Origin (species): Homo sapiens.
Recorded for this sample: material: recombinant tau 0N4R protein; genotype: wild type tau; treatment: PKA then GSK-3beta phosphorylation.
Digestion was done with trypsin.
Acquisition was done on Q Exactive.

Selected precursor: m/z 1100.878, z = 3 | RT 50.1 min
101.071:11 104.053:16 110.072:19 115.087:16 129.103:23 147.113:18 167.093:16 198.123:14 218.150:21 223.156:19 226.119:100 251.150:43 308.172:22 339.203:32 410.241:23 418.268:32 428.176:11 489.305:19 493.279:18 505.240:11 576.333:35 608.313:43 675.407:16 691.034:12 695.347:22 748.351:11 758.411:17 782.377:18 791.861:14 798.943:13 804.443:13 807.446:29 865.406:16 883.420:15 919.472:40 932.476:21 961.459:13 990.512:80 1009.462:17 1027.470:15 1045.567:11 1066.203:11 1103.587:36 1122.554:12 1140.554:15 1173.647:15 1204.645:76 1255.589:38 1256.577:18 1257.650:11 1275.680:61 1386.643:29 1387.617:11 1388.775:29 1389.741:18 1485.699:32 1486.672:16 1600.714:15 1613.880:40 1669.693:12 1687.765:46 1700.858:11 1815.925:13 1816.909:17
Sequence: H[Carbamidomethyl]LSNVSSTGSIDMVDSPQLATLADEVSASLAK (low, 60%)
Neutral mass: 3299.612 Da
Assigned peaks:
ion	m/z
imm. Q	101.07
imm. M	104.05
imm. H	110.07
y1-18	129.10
y1	147.11
a1	167.09
int PQ-28	198.12
y2	218.15
int PQ	226.12
b2	308.17
int PQL	339.20
int PQLA	410.24
y4	418.27
int DSPQ	428.18
y5	489.31
b10-18^2	505.24
y6	576.33
b5	608.31
y7	675.41
b6	695.35
b7	782.38
b15-18^2	791.86
y16-17^2	798.94
y8	804.44
y16^2	807.45
b8-18	865.41
b8	883.42
y9	919.47
y10	990.51
b10-18	1009.46
b10	1027.47
y11	1103.59
b11-18	1122.55
b11	1140.55
y12	1204.65
b12	1255.59
y13-18	1257.65
y13	1275.68
b13	1386.64
y14	1388.78
b14	1485.70
b15	1600.71
y16	1613.88
b16	1687.77
y18	1815.93